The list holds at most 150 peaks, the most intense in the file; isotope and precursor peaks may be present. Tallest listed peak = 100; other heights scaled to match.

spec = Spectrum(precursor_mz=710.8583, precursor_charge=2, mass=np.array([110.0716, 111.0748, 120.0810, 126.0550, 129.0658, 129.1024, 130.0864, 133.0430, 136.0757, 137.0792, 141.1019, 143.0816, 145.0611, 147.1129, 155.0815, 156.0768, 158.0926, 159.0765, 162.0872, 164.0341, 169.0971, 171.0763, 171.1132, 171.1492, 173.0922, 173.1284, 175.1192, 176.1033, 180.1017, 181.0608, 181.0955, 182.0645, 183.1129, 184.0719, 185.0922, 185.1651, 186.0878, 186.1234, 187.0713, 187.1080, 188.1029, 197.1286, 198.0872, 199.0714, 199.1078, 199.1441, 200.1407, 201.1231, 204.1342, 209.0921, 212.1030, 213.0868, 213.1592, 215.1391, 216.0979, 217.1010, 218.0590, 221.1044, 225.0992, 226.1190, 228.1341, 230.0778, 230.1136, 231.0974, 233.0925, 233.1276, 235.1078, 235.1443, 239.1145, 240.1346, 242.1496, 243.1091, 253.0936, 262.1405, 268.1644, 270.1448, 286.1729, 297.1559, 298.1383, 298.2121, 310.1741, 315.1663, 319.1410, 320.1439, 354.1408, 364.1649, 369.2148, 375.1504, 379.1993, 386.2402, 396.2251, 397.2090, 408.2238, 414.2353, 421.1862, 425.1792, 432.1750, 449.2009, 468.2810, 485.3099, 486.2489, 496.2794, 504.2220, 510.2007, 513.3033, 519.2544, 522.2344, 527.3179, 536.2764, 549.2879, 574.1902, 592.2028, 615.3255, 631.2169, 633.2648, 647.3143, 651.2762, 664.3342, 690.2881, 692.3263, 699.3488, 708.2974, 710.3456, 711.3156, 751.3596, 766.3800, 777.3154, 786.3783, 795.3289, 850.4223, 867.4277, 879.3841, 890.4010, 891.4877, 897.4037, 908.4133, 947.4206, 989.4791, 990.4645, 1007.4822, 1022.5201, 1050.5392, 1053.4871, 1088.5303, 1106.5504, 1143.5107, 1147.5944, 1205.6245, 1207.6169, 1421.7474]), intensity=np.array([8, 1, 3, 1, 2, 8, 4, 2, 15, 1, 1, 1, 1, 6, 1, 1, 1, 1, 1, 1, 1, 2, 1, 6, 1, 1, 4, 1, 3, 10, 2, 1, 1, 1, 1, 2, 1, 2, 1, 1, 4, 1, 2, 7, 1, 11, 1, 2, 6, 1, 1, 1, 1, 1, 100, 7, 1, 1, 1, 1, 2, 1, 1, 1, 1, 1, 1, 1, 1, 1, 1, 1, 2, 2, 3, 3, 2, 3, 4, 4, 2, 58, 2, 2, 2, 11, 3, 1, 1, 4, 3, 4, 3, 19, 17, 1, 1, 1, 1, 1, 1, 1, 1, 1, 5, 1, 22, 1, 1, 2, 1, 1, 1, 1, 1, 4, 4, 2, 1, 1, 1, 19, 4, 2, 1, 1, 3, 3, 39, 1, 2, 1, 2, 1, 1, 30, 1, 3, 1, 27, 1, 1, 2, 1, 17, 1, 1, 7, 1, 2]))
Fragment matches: y(1) 147.1129; y(2) 204.1342; y(3) 364.1649; y(4) 421.1862; y(5) 522.2344; y(6) 651.2762; y(7) 708.2974; y(8) 795.3289; y(9) 908.4133; y(10) 1007.4822; y(11) 1106.5504; y(12) 1205.6245; b(2) 216.0979; b(3) 315.1663; b(4) 414.2353; b(5) 513.3033; y(1)-H2O 129.1024; y(1)-NH3 130.0864; y(2)-H2O 186.1234; y(2)-NH3 187.1080; y(5)-H2O 504.2220; y(6)-H2O 633.2648; y(7)-H2O 690.2881; y(8)-H2O 777.3154; y(9)-H2O 890.4010; y(10)-H2O 989.4791; y(10)-NH3 990.4645; y(11)-H2O 1088.5303; b(2)-H2O 198.0872; b(2)-NH3 199.0714; b(3)-H2O 297.1559; b(3)-NH3 298.1383; b(4)-H2O 396.2251; b(4)-NH3 397.2090; b(5)-NH3 496.2794; a(2) 188.1029; a(4) 386.2402; a(5) 485.3099; internal SG 145.0611; internal TG 159.0765; internal VV-CO 171.1492; internal IS-CO 173.1284; internal IS-H2O 183.1129; internal VI-CO 185.1651; internal GE 187.0713; internal VV 199.1441; internal QV-CO 200.1407; internal IS 201.1231; internal ET-H2O 213.0868; internal VI 213.1592; internal GC[Carbamidomethyl] 218.0590; internal QV 228.1341; internal ET 231.0974; internal VVV 298.2121; internal SGET 375.1504; immonium C(cam) 133.0430; b(2) isotope 217.1010
Peptide matches: {"SQVVVISGETGC[Carbamidomethyl]GK": "99%"}
PTMs: carbamidomethylation on C12
Chemical formula: C58H101N17O22S
Calculated mass: 1419.7028 Da
Bonds covered: 12 of 13
Precursor neutral mass: 1419.702 Da

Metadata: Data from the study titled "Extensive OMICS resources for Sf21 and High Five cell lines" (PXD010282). Species listed for the study: Spodoptera frugiperda and Trichoplusia ni. Sample conditions: strain: Sf21; material: cells; extract: tryptic peptides, high pH reversed-phase prefractionated; method: MaxQuant Andromeda peak list, HCD FTMS. Digestion: trypsin. Processing: isotope clusters collapsed and converted to charge 1; other peaks left as measured.